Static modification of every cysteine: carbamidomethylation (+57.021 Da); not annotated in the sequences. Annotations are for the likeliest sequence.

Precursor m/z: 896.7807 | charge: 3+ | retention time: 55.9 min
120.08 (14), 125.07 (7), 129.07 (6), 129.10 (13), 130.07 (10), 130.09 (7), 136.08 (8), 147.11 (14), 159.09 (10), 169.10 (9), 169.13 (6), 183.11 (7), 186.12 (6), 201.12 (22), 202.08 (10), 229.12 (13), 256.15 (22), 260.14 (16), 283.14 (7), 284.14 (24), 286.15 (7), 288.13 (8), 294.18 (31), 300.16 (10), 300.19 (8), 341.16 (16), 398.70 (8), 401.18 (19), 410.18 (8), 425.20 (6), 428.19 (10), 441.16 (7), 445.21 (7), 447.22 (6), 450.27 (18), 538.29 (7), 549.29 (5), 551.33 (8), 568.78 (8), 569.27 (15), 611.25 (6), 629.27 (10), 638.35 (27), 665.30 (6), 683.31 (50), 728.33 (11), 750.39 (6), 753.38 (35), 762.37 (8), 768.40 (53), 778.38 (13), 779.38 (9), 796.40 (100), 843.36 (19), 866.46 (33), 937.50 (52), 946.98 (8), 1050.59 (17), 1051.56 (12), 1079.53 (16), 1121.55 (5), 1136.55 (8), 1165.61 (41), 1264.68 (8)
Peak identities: 120.08 [immonium F] | 129.10 [y1-H2O] | 130.09 [y1-NH3] | 147.11 [y1] | 159.09 [immonium W] | 169.10 [internal PA] | 201.12 [internal DI-CO] | 202.08 [internal SN] | 229.12 [internal DI] | 256.15 [internal PW-CO] | 283.14 [internal PAN] | 284.14 [internal PW] | 286.15 [b2] | 294.18 [y2] | 300.16 [internal DIA] | 341.16 [internal PWG] | 398.70 [b7++] | 401.18 [b3] | 428.19 [internal PWGS] | 447.22 [b8++] | 450.27 [y4] | 568.78 [b10++] | 569.27 [b5] | 629.27 [internal PWGSSN] | 638.35 [y6] | 665.30 [b6-H2O] | 683.31 [b6] | 753.38 [y7] | 762.37 [b14++] | 768.40 [a7] | 778.38 [b7-H2O] | 779.38 [b7-NH3] | 796.40 [b7] | 866.46 [y8] | 937.50 [y9] | 946.98 [y18++] | 1050.59 [y10] | 1079.53 [b9] | 1136.55 [b10] | 1165.61 [y11] | 1264.68 [y12]
Sequences that fit:
1. ERDPANLPWGSSNVDIAIDSTGVFK: confident
Cleavages seen: 18 of 24; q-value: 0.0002; Protein match: Glyceraldehyde-3-phosphate dehydrogenase 3 (TDH3, P00359); Position in protein: 77-101; Specificity: one end was not made by the enzyme

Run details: Derived from Saccharomyces cerevisiae. Yeast grown in YPD to OD600 1.0; bead-beater lysis; anti-FLAG or IgG bead pull-down of tagged bait; on-bead reduction, alkylation, trypsin digestion; C18 desalting; nanoLC (PepMap C18, 70 min gradient) on Q Exactive HF, DDA; Proteome Discoverer search with phosphosites. Recorded for this sample: material: affinity-purified protein complexes from cell lysate; medium: YPD rich medium; time: grown to OD600 1.0; extract: anti-FLAG or IgG bead affinity purification, on-bead trypsin digest. Proteins were digested with trypsin. Recorded with HCD fragmentation (instrument: Q Exactive HF).